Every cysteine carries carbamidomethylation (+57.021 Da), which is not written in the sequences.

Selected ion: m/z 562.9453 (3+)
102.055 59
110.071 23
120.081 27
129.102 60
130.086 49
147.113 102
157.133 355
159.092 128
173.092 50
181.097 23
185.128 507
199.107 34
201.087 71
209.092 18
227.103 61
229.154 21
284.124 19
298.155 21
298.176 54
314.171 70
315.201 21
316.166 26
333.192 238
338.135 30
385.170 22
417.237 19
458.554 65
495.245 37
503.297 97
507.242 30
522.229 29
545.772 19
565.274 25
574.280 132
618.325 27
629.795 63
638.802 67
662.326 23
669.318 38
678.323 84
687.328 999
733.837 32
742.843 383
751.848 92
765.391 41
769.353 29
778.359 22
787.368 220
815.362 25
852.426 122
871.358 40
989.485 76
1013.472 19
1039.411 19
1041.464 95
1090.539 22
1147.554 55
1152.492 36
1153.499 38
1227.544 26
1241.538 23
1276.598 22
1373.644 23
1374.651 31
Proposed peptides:
1) IAEPEGTHSFDGIWK: almost certain, 99%
Mods: none
Formula: C77H111N19O24
Theoretical neutral mass: 1685.8049 Da
Precursor mass error: +5.4 ppm
Share of listed intensity explained: 88%
Bonds covered: 14 of 14
Protein match: Caveolin-1 (CAV1, Q03135)
Residues: 72-86
Organism: Homo sapiens
Assignments:
immonium E: 102.055
immonium H: 110.071
immonium F: 120.081
y1-H2O: 129.102
y1-NH3: 130.086
y1: 147.113
a2: 157.133
immonium W: 159.092
AE-CO internal: 173.092
b2: 185.128
EP-CO internal: 199.107
AE internal: 201.087
EP-H2O internal: 209.092
EP internal: 227.103
PEG internal: 284.124
b3: 314.171
y2-NH3: 316.166
y2: 333.192
PEGT internal: 385.170
y12+++: 458.554
y8++: 495.245
y4: 503.297
PEGTH internal: 522.229
y9++: 545.772
y10-H2O++: 565.274
y10++: 574.280
y5: 618.325
y11-H2O++: 629.795
y11++: 638.802
y12-H2O++: 678.323
y12++: 687.328
y13-H2O++: 742.843
y13++: 751.848
y6: 765.391
y14-H2O++: 778.359
y14++: 787.368
y7: 852.426
y8: 989.485
y9: 1090.539
y10: 1147.554
b12: 1241.538
y11: 1276.598
y12: 1373.644
y12 isotope: 1374.651

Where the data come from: The sample under study is from Homo sapiens. Peptide fragmentation: HCD.